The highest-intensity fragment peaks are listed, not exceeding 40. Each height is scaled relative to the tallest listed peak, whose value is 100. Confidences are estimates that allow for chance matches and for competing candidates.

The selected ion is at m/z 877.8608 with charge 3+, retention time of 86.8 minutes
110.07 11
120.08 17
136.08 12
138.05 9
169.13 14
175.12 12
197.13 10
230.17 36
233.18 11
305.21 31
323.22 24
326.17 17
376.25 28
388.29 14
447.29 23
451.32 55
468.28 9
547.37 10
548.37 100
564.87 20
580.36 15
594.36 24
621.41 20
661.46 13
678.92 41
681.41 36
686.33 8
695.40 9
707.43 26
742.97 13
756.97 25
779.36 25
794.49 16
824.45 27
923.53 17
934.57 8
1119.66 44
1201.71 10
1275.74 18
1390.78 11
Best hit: unassigned

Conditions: The biological material was derived from Homo sapiens. Digestion: trypsin. Instrument: Orbitrap Exploris 480 (fragmentation by HCD).